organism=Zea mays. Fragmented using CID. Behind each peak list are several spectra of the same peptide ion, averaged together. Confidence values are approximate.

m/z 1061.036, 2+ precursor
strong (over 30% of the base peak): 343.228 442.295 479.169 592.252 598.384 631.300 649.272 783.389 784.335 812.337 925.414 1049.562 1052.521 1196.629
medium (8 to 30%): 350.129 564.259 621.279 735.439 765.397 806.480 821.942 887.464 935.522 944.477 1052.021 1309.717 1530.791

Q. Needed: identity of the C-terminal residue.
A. It is lysine (K).

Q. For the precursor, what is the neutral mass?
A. Result 2120.057 Da; calc: (m/z − 1.00728) × 2.

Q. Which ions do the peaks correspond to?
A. 343.228 (y3); 350.129 (b3); 442.295 (y4); 479.169 (b4); 564.259 (a5); 592.252 (b5); 598.384 (y6); 621.279 (a6); 649.272 (b6); 735.439 (y7); 765.397 (y14(2+)); 784.335 (a7); 806.480 (y8); 812.337 (b7); 821.942 (y15(2+)); 925.414 (b8); 935.522 (y9); 1049.562 (y10); 1052.021 (precursor-H2O(2+)); 1052.521 (precursor-H2O(2+) iso1); 1196.629 (y11); 1309.717 (y12)

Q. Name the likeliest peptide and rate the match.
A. YADELGYIFNEAHGVVPVK (prob. 0.99)